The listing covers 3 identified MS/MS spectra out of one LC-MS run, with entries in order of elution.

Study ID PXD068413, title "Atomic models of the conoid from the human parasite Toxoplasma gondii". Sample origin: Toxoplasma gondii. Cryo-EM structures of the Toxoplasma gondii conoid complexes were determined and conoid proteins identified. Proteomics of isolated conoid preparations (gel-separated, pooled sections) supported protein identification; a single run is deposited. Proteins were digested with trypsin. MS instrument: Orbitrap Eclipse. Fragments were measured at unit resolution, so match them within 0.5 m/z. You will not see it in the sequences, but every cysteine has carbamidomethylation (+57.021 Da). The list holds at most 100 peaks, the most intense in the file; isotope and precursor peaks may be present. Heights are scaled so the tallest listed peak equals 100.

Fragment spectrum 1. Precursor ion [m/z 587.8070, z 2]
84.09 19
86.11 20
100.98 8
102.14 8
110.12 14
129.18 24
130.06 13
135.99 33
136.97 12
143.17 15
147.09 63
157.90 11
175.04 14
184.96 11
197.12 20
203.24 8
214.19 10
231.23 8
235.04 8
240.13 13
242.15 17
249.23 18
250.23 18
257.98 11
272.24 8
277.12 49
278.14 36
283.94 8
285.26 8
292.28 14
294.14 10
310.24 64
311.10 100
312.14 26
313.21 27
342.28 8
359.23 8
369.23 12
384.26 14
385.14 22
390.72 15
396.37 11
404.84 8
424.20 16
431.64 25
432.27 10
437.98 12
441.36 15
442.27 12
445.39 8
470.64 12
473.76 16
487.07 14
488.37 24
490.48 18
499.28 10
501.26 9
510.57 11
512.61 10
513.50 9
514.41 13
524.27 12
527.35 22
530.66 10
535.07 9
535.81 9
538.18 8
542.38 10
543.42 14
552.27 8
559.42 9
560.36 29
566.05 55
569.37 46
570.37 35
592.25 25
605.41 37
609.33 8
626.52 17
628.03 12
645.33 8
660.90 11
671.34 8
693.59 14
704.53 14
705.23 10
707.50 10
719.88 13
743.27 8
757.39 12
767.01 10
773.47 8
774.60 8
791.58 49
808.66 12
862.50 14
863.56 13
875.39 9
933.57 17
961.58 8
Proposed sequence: AAVAASVN(deam)GTQGK
Reliability: high
Precursor error: +0.4 ppm | Bond coverage: 8 of 12 | Taxon: Toxoplasma gondii | Measured neutral mass: 1173.599 Da
Matched peaks:
y1 147.09
y8 791.58
y6 605.41
b4 313.21
y1-H2O 129.18
y5 490.48
b3 242.15
y10 933.57
b2 143.17
y9 862.50
y7 704.53
b5 384.26
a3 214.19
a4 285.26
y8-NH3 774.60
y8-H2O 773.47

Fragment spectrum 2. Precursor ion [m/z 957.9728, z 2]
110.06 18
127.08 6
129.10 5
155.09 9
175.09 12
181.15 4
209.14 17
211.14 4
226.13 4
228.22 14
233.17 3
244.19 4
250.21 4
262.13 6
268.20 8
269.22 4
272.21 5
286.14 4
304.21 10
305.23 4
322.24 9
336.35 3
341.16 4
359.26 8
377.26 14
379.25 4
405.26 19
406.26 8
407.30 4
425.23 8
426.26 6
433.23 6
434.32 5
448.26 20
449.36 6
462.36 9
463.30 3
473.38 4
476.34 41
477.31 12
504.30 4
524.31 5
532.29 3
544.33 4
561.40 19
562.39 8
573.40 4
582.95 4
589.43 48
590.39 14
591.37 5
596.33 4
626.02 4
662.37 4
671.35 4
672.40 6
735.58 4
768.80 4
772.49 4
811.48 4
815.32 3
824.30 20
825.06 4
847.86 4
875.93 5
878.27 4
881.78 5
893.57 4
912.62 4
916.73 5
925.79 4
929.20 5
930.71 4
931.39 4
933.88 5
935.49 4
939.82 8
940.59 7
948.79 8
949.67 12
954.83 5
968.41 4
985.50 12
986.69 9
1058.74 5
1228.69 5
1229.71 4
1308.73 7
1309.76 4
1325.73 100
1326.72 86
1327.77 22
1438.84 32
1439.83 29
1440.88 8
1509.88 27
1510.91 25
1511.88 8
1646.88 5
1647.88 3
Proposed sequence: GPLHALPNEYSSGESLSR with an M+1 precursor
Reliability: very high
Bond coverage: 12 of 17 | Taxon: Toxoplasma gondii | Measured neutral mass: 1913.931 Da (M+1 peak)
Matched peaks:
y12 1325.73
y12 iso1 1326.72
b6 589.43
b5 476.34
y13 1438.84
y13 iso1 1439.83
y14 1509.88
y14 iso1 1510.91
a5 448.26
y15^2 824.30
a6 561.40
b4 405.26
imm(H) 110.06
a4 377.26
b6 iso1 590.39
y1 175.09
y9 985.50
b5 iso1 477.31
y4 462.36
b2 155.09
y9 iso1 986.69
precursor-H2O^2 948.79
b3 268.20
y12-NH3 1308.73
y2 262.13
a2 127.08
y11 1228.69
y15 1646.88
y17^2 929.20
y9-NH3 968.41
a8 772.49
b3-H2O 250.21
y11 iso1 1229.71
b9-NH3 912.62
y5-H2O 573.40
y12-NH3 iso1 1309.76
y7 735.58
y2-H2O 244.19
y4 iso1 463.30
y15 iso1 1647.88

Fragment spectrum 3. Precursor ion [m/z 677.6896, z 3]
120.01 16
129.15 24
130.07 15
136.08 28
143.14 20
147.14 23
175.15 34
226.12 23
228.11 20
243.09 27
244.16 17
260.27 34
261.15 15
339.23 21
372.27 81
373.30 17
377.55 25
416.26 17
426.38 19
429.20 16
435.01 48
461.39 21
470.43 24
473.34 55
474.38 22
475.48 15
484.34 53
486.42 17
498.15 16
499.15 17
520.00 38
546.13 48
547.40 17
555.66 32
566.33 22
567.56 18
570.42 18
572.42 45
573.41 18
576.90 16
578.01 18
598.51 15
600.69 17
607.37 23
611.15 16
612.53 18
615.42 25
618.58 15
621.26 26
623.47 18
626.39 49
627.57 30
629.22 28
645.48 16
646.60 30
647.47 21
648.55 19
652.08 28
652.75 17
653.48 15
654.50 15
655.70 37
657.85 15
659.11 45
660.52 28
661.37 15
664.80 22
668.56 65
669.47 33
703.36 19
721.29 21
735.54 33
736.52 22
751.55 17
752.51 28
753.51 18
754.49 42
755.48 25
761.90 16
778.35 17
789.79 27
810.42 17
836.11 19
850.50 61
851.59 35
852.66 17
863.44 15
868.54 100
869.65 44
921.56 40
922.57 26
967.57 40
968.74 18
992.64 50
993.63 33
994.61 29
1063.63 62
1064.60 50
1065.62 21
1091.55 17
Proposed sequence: KGETPLQNVAAADYVTPQK with an M+1 precursor
Reliability: very high
Bond coverage: 13 of 18 | Taxon: Toxoplasma gondii | Measured neutral mass: 2030.047 Da (M+1 peak)
Matched peaks:
b8 868.54
y3 372.27
y10 1063.63
y7 850.50
y4 473.34
b9^2 484.34
y9 992.64
y10 iso1 1064.60
b6 626.39
b8^2 435.01
y5 572.42
b8 iso1 869.65
b7 754.49
b9 967.57
y8 921.56
b10^2 520.00
y7 iso1 851.59
y9 iso1 993.63
y6 735.54
b11^2 555.66
imm(Y) 136.08
y8 iso1 922.57
b7 iso1 755.48
y1-H2O 129.15
y1 147.14
y4 iso1 474.38
b9 iso1 968.74
y5 iso1 573.41
y3 iso1 373.30
b4 416.26